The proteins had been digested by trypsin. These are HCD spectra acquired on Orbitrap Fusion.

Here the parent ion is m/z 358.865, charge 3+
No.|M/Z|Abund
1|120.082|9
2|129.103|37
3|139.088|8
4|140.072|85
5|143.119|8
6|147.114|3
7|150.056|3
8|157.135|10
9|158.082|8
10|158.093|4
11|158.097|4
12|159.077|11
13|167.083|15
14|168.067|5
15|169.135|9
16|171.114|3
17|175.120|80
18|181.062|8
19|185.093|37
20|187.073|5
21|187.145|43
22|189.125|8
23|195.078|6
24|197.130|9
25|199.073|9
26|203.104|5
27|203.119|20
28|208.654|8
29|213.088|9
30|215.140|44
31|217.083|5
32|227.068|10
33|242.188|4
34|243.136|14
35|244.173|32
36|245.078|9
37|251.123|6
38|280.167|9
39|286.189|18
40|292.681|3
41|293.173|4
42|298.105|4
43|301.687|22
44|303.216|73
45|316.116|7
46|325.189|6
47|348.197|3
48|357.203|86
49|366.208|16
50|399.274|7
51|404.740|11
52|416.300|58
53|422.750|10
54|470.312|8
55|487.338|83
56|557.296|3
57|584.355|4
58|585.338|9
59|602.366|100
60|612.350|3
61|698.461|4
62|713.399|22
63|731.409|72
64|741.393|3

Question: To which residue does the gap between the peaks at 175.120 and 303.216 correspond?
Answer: A residue mass of 128.095, that of lysine (K), matches the observed gap of 128.096.

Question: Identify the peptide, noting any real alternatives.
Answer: ETLEDALKR (prob. 0.99)

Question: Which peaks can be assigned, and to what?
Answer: 158.09 is y1-NH3, 159.08 is internal DA-CO, 175.12 is y1, 187.07 is internal DA, 187.15 is internal TL-CO, 197.13 is internal TL-H2O, 203.10 is a2, 208.65 is y3²⁺, 213.09 is b2-H2O, 215.14 is internal TL, 217.08 is internal ED-CO, 227.07 is internal ED-H2O, 242.19 is internal LK, 243.14 is internal LE, 244.17 is y4²⁺, 245.08 is internal ED, 286.19 is y2-NH3, 292.68 is y5-H2O²⁺, 293.17 is y5-NH3²⁺, 298.11 is internal EDA-H2O, 301.69 is y5²⁺, 303.22 is y2, 316.12 is internal EDA, 357.20 is y6-H2O²⁺, 366.21 is y6²⁺, 399.27 is y3-NH3, 416.30 is y3, 422.75 is y7²⁺, 470.31 is y4-NH3, 487.34 is y4, 584.36 is y5-H2O, 585.34 is y5-NH3, 602.37 is y5, 713.40 is y6-H2O, 731.41 is y6

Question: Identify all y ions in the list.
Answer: y1, y2, y3, y4, y5, y6 and y7.